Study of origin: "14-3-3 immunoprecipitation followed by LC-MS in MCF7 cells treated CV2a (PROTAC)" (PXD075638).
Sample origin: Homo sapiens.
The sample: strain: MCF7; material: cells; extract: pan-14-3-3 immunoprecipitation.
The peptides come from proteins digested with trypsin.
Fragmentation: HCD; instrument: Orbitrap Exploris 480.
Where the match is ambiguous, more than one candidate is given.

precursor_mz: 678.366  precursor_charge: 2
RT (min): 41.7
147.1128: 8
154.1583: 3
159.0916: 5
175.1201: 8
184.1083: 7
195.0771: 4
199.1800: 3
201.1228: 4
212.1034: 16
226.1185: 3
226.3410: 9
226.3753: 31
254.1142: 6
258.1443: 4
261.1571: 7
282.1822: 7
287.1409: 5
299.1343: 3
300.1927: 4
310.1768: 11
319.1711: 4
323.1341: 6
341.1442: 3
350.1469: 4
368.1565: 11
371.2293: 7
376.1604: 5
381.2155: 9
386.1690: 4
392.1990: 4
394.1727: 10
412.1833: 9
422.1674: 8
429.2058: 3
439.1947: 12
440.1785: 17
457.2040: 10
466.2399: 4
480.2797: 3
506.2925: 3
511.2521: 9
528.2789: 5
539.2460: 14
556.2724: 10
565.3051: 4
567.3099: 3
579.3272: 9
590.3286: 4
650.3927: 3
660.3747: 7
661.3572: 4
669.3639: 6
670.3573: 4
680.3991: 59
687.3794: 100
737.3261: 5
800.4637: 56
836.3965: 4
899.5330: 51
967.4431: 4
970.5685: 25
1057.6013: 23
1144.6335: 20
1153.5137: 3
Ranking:
1. [Carbamidomethyl]-GPSSAVLPSALGSR (40%)
Observed mass: 1354.717 Da
Ions assigned: 175.1201 (y1+ +R), 319.1711 (y3+ +GS), 590.3286 (y6+ +SAL), 687.3794 (y7+ +P), 800.4637 (y8+ +L), 899.5330 (y9+ +V), 970.5685 (y10+ +A), 1057.6013 (y11+ +S), 1144.6335 (y12+ +S), 212.1034 (b2+ +[Carbamidomethyl]-GP), 299.1343 (b3+ +S), 386.1690 (b4+ +S), 457.2040 (b5+ +A), 556.2724 (b6+ +V), 669.3639 (b7+ +L), 670.3573 (y7-NH3+), 368.1565 (b4-H2O+), 439.1947 (b5-H2O+), 184.1083 (a2+), 528.2789 (a6+), 258.1443 (internal-SAV), 371.2293 (internal-SAVL)